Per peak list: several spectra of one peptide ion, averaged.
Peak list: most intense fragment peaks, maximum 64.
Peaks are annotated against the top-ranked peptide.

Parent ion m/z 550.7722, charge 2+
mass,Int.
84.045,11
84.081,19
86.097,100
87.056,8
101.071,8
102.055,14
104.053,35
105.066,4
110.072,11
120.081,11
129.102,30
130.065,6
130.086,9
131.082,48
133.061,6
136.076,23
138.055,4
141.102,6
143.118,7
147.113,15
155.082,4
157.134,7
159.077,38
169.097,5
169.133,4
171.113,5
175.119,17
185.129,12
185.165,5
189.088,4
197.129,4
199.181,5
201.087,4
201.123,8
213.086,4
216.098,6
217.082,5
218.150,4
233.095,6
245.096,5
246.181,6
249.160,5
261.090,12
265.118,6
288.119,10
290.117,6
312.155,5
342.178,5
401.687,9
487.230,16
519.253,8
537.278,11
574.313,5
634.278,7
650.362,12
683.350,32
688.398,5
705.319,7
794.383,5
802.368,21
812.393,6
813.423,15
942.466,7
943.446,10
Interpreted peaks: 86.097 = Imm-L/I | 131.082 = a2 | 159.077 = b2 | 136.076 = Imm-Y | 175.119 = y1 | 813.423 = y6 | 102.055 = Imm-E | 650.362 = y5 | 84.045 = Imm-E-H2O | 537.278 = y4 | 120.081 = Imm-F | 288.119 = b3 | 87.056 = Imm-N | 942.466 = y7
Assignment: SAEYLNTFR
Est. probability: 0.99
Theoretical neutral mass: 1099.5298 Da
Matched intensity: 43%
Residues whose order the peaks leave open: S1-A2, N6-F8

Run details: Sample source (organism): Escherichia coli. Fragmented by HCD.